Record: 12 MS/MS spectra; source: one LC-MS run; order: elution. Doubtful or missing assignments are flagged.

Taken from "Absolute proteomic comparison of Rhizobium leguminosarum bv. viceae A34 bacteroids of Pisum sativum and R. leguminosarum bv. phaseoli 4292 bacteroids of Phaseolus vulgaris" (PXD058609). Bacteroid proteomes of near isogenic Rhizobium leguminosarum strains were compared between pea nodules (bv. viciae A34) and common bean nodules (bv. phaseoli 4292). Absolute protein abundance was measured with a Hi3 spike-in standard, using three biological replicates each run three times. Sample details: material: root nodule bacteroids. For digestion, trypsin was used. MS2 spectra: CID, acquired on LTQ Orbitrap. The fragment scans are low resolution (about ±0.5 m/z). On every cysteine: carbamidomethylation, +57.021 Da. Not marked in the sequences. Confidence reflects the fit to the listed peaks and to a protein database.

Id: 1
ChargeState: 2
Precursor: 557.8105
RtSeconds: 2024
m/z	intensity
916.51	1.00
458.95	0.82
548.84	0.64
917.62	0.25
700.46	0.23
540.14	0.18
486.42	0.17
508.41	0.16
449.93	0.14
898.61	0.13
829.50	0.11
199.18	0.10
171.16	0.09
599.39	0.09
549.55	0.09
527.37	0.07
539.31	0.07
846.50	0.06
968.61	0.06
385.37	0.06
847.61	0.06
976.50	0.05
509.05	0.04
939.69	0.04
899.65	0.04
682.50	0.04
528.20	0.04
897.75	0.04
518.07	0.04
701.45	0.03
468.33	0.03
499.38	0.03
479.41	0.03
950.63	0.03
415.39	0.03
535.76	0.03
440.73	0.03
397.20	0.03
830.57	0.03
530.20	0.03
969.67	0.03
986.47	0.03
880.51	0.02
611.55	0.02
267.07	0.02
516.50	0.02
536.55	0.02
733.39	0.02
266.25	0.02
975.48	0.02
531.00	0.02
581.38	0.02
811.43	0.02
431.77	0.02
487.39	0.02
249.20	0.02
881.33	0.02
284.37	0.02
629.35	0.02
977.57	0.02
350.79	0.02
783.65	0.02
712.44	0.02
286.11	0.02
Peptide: VVSETLTTHK, 0.99
Peaks accounted for:
385.37,y3+ +THK
486.42,y4+ +T
599.39,y5+ +L
700.46,y6+ +T
829.50,y7+ +E
916.51,y8+ +S
458.95,y8++
508.41,y9++ +V
199.18,b2+ +VV
629.35,b6+
968.61,b9+ +TTH
266.25,y2-H2O+
468.33,y4-H2O+
581.38,y5-H2O+
682.50,y6-H2O+
811.43,y7-H2O+
898.61,y8-H2O+
449.93,y8-H2O++
397.20,b4-H2O+
712.44,b7-H2O+
950.63,b9-H2O+
171.16,a2+
548.84,precursor-H2O++
487.39,y4+ 13C
701.45,y6+ 13C
830.57,y7+ 13C
899.65,y8-H2O+ 13C
917.62,y8+ 13C
969.67,b9+ 13C

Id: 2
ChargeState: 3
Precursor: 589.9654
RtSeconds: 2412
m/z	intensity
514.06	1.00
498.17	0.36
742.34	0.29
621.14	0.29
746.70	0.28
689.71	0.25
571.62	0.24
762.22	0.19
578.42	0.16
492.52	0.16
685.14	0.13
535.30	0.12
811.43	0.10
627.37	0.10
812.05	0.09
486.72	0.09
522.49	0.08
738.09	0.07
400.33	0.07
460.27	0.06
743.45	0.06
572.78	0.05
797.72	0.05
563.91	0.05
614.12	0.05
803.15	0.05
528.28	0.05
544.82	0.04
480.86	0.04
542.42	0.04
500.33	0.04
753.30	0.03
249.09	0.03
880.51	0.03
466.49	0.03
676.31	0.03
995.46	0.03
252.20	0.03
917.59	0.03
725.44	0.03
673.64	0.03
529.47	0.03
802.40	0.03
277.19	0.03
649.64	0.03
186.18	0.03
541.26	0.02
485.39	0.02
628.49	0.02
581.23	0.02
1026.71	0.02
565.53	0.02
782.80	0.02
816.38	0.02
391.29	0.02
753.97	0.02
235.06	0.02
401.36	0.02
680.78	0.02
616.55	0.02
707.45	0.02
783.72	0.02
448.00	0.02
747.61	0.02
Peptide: FENHVDGGVRDAAPGVK, 0.99
Peaks accounted for:
542.42,y6+
485.39,y10++
1026.71,y11+ +G
514.06,y11++
571.62,y12++ +D
621.14,y13++ +V
689.71,y14++ +H
746.70,y15++ +N
498.17,y15+++
277.19,b2+ +FE
391.29,b3+ +N
528.28,b4+ +H
627.37,b5+ +V
742.34,b6+ +D
685.14,b13++
762.22,b15++ +PG
249.09,a2+
628.49,b5+ 13C
743.45,b6+ 13C

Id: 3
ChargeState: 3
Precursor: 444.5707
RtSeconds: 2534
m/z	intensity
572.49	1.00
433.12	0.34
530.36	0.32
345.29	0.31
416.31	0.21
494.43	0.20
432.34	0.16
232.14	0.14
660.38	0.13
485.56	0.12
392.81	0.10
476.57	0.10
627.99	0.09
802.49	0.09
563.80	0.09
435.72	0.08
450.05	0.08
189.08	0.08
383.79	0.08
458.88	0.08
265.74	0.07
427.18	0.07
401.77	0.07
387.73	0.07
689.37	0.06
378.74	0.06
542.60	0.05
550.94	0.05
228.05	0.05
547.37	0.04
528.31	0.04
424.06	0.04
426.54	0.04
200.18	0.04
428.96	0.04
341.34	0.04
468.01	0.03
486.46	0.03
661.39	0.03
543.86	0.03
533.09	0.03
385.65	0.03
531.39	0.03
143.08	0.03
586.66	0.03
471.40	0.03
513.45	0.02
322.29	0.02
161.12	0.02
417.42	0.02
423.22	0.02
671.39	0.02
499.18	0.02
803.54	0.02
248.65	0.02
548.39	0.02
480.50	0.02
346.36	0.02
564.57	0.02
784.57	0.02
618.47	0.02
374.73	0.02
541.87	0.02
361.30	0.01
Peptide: STGDKEALNAIGR, 0.99
Peaks accounted for:
232.14,y2+ +GR
345.29,y3+ +I
416.31,y4+ +A
530.36,y5+ +N
265.74,y5++
322.29,y6++ +L
543.86,y10++
572.49,y11++ +G
189.08,b2+ +ST
689.37,b7+
802.49,b8+ +L
401.77,b8++
458.88,b9++ +N
494.43,b10++ +A
550.94,b11++ +I
392.81,b8-H2O++
161.12,a2+
563.80,y11-NH3++ or y11-H2O++
417.42,y4+ 13C
531.39,y5+ 13C
803.54,b8+ 13C

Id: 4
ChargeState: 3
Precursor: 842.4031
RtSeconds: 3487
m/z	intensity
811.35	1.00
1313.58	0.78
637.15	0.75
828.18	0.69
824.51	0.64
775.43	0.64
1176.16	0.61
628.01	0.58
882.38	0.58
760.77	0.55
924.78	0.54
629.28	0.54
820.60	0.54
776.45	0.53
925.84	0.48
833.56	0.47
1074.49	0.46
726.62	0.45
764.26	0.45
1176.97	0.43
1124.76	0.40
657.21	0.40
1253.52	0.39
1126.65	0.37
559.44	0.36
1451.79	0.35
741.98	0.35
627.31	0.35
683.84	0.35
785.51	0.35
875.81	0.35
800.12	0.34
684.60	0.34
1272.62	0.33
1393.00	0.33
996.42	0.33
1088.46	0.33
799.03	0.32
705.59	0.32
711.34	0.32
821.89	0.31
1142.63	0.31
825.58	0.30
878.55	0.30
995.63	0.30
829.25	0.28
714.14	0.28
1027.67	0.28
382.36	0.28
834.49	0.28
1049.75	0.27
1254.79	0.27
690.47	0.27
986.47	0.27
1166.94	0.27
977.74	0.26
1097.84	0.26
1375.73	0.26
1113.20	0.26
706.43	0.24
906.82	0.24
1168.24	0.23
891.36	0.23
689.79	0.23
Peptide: AETGIAYRDFEPTGDTQGEQAIR, 0.80
Peaks accounted for:
1074.49,y10+
1272.62,y12+ +PT
637.15,y12++
1027.67,y18++
1253.52,b11+
627.31,b11++
1451.79,b13+ +PT
726.62,b13++
1176.16,b22++
1166.94,b22-H2O++

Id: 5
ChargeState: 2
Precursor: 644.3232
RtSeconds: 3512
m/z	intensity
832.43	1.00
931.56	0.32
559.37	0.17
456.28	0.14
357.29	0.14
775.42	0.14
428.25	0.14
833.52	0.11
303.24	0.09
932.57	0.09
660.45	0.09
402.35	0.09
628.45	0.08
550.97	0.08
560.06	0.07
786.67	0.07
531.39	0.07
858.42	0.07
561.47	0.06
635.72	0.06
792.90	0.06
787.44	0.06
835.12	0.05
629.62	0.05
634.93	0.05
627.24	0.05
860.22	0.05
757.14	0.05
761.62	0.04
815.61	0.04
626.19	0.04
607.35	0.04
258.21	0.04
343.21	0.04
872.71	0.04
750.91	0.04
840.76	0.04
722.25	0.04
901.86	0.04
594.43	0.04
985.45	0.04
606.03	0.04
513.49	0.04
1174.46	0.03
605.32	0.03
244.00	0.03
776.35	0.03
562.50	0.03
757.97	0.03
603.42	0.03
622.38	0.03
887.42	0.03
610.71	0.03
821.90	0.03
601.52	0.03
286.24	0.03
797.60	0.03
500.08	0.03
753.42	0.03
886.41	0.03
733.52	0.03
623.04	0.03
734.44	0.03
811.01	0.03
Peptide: IGWVGDEEVGAR, 0.99
Peaks accounted for:
303.24,y3+ +GAR
402.35,y4+ +V
531.39,y5+ +E
660.45,y6+ +E
775.42,y7+ +D
832.43,y8+ +G
931.56,y9+ +V
559.37,y10++ +W
357.29,b3+ +IGW
456.28,b4+ +V
628.45,b6+ +GD
886.41,b8+ +EE
286.24,y3-NH3+
428.25,a4+
776.35,y7+ 13C
833.52,y8+ 13C
932.57,y9+ 13C

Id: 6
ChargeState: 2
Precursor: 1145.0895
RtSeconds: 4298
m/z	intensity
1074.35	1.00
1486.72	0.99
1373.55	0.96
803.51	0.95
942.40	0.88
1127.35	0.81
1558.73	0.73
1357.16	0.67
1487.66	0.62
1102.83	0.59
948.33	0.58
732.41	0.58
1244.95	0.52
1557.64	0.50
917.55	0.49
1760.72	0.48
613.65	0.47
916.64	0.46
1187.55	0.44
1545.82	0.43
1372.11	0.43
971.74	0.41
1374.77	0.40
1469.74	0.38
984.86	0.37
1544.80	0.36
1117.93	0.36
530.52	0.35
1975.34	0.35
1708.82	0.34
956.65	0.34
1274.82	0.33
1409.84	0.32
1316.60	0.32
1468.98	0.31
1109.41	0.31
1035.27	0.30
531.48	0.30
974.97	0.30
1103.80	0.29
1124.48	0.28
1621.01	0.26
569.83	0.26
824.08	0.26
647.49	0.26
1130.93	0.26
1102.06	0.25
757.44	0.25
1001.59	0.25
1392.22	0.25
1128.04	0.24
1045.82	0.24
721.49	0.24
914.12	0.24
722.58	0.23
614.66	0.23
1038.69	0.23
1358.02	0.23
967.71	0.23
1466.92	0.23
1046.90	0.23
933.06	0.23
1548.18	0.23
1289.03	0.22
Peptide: VAQGLIYGENAAWIASDPAQSK, 0.90
Peaks accounted for:
530.52,y5+
732.41,y7+ +SD
803.51,y8+ +A
916.64,y9+ +I
1544.80,y15+
967.71,y18++ +LIY
1045.82,b10+
1187.55,b12+ +AA
1373.55,b13+ +W
1486.72,b14+ +I
1557.64,b15+ +A
1545.82,y15+ 13C

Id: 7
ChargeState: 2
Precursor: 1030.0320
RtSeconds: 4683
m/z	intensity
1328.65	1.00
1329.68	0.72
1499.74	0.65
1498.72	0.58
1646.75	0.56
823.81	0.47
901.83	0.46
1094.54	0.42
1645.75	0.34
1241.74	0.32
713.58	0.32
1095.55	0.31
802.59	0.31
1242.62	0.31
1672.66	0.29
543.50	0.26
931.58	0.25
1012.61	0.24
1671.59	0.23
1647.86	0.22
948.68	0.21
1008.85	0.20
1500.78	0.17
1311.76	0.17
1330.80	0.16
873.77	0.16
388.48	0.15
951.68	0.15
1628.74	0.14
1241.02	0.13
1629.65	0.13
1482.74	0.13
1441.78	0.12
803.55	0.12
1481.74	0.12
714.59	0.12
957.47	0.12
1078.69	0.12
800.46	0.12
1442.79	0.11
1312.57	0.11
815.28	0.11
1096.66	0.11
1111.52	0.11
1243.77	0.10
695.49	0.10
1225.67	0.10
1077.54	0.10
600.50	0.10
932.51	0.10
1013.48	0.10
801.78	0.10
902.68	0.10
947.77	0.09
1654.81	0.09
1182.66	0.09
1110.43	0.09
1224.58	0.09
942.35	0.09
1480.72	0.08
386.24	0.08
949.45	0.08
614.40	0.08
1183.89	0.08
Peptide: TGVGVFGLSFYENNADKLK, 0.99
Peaks accounted for:
388.48,y3+ +KLK
802.59,y7+
931.58,y8+ +E
1094.54,y9+ +Y
1241.74,y10+ +F
1328.65,y11+ +S
1441.78,y12+ +L
1498.72,y13+ +G
1645.75,y14+ +F
823.81,y14++
901.83,y16++ +GV
1671.59,b16+
1077.54,y9-NH3+
1224.58,y10-NH3+
1480.72,y13-H2O+
1481.74,y13-NH3+
1628.74,y14-NH3+
600.50,b7-H2O+
713.58,b8-H2O+
800.46,b9-H2O+
1110.43,b11-H2O+
1654.81,b16-NH3+
386.24,a5+
714.59,b8-H2O+ 13C
803.55,y7+ 13C
932.51,y8+ 13C
1095.55,y9+ 13C
1242.62,y10+ 13C
1329.68,y11+ 13C
1442.79,y12+ 13C
1482.74,y13-NH3+ 13C
1499.74,y13+ 13C
1629.65,y14-NH3+ 13C

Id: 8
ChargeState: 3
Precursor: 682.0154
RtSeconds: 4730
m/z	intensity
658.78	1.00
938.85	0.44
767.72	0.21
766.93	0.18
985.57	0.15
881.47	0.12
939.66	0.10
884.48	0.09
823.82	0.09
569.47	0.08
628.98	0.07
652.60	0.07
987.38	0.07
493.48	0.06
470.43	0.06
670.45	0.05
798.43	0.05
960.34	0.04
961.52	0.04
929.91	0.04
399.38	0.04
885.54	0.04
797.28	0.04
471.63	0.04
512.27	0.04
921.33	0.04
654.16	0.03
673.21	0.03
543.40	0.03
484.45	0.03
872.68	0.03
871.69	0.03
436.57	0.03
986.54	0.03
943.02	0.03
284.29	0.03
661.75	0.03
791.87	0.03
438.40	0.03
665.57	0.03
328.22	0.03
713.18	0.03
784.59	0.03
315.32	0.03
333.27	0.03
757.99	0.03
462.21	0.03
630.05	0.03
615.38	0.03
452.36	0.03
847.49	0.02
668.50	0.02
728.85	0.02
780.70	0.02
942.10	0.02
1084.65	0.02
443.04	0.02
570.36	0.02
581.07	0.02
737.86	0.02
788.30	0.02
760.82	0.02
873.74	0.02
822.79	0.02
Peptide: APDDLYLTAVTSDLVHEGK, 0.99
Peaks accounted for:
333.27,y3+ +EGK
470.43,y4+ +H
569.47,y5+ +V
884.48,y8+ +SDL
985.57,y9+ +T
493.48,y9++
1084.65,y10+ +V
628.98,y12++ +TA
766.93,y14++ +YL
823.82,y15++ +L
938.85,y17++ +DD
658.78,y18+++ +P
284.29,b3+ +APD
512.27,b5+ +DL
570.36,y5+ 13C
885.54,y8+ 13C
986.54,y9+ 13C

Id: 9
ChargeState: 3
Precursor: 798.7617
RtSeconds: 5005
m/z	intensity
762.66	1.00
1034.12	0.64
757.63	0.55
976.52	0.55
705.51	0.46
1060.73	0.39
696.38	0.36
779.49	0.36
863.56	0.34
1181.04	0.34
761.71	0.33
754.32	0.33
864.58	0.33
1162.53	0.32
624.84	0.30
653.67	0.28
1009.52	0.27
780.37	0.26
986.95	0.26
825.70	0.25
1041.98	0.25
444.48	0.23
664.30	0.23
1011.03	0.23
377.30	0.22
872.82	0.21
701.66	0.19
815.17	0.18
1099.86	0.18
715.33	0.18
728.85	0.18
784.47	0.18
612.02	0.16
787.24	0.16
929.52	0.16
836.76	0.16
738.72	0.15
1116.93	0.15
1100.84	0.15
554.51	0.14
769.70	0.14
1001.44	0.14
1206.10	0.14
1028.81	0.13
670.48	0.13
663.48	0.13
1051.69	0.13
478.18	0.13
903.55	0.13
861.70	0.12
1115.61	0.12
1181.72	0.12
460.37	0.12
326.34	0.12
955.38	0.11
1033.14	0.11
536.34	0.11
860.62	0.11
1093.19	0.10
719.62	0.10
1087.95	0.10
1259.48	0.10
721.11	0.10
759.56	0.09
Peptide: LDKSPAFILTQFGLTGDNVTEK, 0.99
Peaks accounted for:
377.30,y3+ +TEK
705.51,y6+ +DNV
863.56,y8+ +TG
444.48,b4+
759.56,b7+ +PAF
872.82,b8+ +I
757.63,b14-H2O++
836.76,b16-H2O++

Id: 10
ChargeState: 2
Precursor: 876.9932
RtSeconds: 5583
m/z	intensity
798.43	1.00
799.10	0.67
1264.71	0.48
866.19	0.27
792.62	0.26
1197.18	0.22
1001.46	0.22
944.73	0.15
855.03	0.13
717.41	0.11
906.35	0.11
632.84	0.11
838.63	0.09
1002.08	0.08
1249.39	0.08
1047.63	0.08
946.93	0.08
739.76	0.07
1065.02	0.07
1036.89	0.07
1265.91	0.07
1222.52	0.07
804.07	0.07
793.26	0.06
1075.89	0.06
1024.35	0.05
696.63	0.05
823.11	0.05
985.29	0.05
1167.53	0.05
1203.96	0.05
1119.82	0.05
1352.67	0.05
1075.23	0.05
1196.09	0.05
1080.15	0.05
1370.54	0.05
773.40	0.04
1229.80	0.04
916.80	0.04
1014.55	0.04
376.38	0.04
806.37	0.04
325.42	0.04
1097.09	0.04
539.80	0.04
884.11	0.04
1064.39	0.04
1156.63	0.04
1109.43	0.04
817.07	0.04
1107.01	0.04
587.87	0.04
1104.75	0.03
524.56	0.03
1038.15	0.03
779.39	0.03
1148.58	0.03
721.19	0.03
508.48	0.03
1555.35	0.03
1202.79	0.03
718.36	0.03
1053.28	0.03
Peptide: FDILPMPSIISRPPAV, 0.90
Peaks accounted for:
739.76,y7+
1036.89,y10+ +PSI
1264.71,y12+ +PM
632.84,y12++
376.38,b3+ +FDI
717.41,b6+ +LPM
1014.55,b9+ +PSI
718.36,b6+ 13C

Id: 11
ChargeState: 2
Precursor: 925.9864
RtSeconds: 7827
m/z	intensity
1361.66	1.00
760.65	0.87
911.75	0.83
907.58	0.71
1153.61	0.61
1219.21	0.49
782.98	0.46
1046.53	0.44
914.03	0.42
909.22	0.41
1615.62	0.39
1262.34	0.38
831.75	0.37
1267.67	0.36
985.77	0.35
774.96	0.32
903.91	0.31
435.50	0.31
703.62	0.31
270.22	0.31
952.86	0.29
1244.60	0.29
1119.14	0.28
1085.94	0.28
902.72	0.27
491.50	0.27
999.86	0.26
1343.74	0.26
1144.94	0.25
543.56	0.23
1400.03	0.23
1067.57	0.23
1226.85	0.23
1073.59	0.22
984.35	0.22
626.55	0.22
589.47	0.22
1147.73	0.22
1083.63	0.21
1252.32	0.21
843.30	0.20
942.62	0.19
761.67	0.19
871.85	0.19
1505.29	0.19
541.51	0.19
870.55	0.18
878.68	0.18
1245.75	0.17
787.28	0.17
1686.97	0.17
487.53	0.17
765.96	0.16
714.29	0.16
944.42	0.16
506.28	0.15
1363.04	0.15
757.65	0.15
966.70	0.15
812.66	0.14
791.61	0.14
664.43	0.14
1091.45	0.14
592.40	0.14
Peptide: AGFTLVDTGSAAGLDGSIAK, 0.90
Peaks accounted for:
703.62,y7+
760.65,y8+ +G
831.75,y9+ +A
902.72,y10+ +A
1046.53,y12+ +GS
1147.73,y13+ +T
1361.66,y15+ +VD
589.47,b6+
1073.59,b12-H2O+
1686.97,b19-H2O+
761.67,y8+ 13C

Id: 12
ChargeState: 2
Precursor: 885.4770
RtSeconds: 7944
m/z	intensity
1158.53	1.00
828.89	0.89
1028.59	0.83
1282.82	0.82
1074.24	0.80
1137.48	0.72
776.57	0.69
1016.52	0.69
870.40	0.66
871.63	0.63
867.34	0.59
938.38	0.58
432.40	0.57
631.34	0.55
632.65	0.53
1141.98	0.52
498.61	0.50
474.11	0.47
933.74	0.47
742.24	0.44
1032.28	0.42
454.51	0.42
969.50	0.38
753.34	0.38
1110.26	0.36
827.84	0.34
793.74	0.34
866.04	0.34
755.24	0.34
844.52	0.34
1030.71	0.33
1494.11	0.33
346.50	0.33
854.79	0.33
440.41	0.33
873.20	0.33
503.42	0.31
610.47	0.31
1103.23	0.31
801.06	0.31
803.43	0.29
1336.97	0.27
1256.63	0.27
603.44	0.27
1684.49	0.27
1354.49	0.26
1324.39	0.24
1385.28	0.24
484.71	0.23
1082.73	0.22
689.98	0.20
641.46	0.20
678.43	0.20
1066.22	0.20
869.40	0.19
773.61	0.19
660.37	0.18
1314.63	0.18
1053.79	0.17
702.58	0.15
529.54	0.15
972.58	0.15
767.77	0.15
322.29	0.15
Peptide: LAQLWWQAIGDAAAGAK, 0.99
Peaks accounted for:
603.44,y7+
660.37,y8+ +G
773.61,y9+ +I
844.52,y10+ +A
972.58,y11+ +Q
1158.53,y12+ +W
793.74,y15++ +QLW
828.89,y16++ +A